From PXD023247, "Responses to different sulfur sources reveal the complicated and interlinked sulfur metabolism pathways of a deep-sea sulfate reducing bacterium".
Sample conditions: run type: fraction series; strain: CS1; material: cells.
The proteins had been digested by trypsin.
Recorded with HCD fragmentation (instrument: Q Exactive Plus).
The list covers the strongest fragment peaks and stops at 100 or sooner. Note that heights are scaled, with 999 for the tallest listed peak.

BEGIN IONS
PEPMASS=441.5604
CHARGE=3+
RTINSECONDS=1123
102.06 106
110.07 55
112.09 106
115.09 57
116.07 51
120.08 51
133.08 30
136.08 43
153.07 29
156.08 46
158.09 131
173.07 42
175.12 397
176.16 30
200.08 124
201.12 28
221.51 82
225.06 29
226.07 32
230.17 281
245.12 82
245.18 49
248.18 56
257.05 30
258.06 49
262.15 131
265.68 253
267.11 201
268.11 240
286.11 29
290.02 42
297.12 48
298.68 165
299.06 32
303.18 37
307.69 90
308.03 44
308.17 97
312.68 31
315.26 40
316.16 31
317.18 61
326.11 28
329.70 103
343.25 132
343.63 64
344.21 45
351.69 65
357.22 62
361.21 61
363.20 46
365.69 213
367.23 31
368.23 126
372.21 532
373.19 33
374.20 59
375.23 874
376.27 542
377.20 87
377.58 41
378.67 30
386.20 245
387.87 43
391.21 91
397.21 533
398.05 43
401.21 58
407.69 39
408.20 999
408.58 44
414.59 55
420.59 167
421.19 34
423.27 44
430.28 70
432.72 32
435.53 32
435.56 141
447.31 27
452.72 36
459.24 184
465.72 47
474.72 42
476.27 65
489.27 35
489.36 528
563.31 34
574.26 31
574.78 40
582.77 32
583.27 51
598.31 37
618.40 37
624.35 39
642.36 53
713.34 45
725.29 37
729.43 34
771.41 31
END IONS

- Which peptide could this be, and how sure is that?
  (+229.16)-NDRDW(+31.99)LSR, 0.90

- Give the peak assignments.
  [(175.12, "y1"), (262.15, "y2"), (375.23, "y3"), (432.72, "y6++"), (344.21, "b1"), (459.24, "b2"), (308.17, "b3++"), (365.69, "b4++"), (474.72, "b5++"), (574.78, "b7++"), (158.09, "y1-NH3"), (245.12, "y2-NH3"), (357.22, "y3-H2O"), (598.31, "b3-NH3"), (713.34, "b4-NH3"), (465.72, "b5-H2O++"), (435.56, "precursor-H2O+++"), (112.09, "imm R-NH3"), (230.17, "intact tag")]

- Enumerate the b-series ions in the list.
  b1, b2, b3, b4, b5 and b7.

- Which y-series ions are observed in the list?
  y1, y2, y3 and y6.